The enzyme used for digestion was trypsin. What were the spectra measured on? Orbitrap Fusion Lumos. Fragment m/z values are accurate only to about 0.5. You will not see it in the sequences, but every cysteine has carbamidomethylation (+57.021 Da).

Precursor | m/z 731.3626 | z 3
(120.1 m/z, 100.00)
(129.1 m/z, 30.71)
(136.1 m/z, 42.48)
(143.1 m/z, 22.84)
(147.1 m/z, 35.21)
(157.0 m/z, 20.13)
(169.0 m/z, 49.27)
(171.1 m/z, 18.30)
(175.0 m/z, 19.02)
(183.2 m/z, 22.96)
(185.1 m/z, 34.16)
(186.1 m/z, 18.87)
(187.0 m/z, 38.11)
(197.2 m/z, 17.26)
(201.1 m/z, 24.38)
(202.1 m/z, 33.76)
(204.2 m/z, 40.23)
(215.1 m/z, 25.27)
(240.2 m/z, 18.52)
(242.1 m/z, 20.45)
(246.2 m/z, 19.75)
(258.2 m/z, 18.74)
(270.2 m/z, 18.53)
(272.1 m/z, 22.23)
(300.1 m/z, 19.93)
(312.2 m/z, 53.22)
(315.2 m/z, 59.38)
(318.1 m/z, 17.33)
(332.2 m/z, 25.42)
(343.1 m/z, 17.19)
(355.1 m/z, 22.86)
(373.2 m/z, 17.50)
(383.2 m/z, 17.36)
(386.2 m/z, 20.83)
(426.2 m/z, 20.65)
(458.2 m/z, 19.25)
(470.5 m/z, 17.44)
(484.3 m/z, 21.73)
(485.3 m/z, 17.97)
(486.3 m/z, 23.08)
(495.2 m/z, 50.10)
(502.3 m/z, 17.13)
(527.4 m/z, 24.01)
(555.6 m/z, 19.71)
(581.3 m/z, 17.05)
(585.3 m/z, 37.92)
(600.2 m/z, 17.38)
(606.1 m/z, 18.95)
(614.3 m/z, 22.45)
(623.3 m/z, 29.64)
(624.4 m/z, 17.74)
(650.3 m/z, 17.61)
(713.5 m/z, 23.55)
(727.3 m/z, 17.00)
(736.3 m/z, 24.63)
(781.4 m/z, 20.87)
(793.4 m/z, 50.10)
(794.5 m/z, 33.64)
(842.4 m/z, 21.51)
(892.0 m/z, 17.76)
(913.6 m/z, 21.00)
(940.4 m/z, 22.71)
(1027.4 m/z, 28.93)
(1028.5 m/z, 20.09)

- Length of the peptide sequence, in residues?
  Residue count: 20.

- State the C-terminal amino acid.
  Lysine, K.

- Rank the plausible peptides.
  NSDFFGLVDGLSFGIQYQGK (0.99)

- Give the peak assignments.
  120.1: imm F, 129.1: y1-18, 136.1: imm Y, 147.1: y1, 202.1: b2, 204.2: y2, 300.1: b3-17, 312.2: y5(2+), 332.2: y3, 495.2: y4, 623.3: y5, 650.3: b6-18, 736.3: y6, 781.4: b7, 793.4: y7, 940.4: y8, 1027.4: y9, 1028.5: y9 isotope

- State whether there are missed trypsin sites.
  Count: 0.

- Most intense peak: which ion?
  Peak m/z 120.1 -> imm F: the immonium ion of phenylalanine.

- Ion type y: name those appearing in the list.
  y1, y2, y3, y4, y5, y6, y7, y8 and y9.